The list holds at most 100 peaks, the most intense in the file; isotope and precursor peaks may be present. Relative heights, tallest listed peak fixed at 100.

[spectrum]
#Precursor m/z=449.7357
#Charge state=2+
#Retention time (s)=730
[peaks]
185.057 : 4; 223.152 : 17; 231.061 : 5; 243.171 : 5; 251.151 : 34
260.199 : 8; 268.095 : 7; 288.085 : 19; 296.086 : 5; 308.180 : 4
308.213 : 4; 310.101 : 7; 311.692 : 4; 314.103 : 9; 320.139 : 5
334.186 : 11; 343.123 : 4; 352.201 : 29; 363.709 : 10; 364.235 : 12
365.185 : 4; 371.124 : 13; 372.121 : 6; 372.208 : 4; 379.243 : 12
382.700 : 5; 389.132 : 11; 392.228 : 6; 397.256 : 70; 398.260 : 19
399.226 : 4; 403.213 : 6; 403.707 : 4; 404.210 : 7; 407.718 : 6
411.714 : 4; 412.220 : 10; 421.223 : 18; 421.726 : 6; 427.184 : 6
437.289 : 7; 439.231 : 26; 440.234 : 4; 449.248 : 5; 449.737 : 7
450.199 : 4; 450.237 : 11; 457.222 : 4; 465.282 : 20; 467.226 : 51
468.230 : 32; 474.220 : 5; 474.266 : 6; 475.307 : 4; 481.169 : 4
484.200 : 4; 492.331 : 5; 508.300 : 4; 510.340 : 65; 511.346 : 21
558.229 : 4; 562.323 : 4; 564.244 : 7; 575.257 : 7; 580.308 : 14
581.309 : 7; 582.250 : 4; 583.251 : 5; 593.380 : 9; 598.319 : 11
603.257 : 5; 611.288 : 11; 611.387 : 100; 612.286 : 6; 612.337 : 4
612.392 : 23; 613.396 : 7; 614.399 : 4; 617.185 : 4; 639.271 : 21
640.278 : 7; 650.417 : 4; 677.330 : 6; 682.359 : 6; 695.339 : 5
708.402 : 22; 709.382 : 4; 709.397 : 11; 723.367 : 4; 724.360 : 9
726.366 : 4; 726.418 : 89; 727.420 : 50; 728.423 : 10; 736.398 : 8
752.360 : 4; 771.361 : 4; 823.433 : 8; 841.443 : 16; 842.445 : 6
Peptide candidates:
#1 GDDTLHIK [firm]
Precursor error: +1.4 ppm | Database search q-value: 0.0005 | Residues the ladder does not order: none
Annotated peaks: 231.06: internal DD, 243.17: y2-NH3, 251.15: internal LH, 260.20: y2, 288.09: b3, 320.14: b6^2, 334.19: internal TLH-H2O, 352.20: internal TLH, 363.71: y6^2, 364.24: internal LHI, 371.12: b4-H2O, 379.24: y3-H2O, 389.13: b4, 397.26: y3, 398.26: y3 isotope, 412.22: y7-H2O^2, 421.22: y7^2, 421.73: y7^2 isotope, 449.74: p^2, 465.28: internal TLHI, 467.23: internal DTLH, 468.23: internal DTLH isotope, 484.20: b5-H2O, 492.33: y4-H2O, 510.34: y4, 511.35: y4 isotope, 593.38: y5-H2O, 611.39: y5, 612.39: y5 isotope, 613.40: y5 2nd isotope, 614.40: y5 3rd isotope, 639.27: b6, 640.28: b6 isotope, 708.40: y6-H2O, 709.38: y6-NH3, 724.36: a7, 726.42: y6, 727.42: y6 isotope, 728.42: y6 2nd isotope, 752.36: b7, 823.43: y7-H2O, 841.44: y7, 842.45: y7 isotope

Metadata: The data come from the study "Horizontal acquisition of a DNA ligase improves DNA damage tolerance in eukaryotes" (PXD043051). Sample: Adineta vaga. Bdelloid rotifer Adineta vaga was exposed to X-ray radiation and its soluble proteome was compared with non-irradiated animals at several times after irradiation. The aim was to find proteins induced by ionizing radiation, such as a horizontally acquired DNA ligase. The sample was digested using trypsin. The experiment used timsTOF Pro as its mass spectrometer.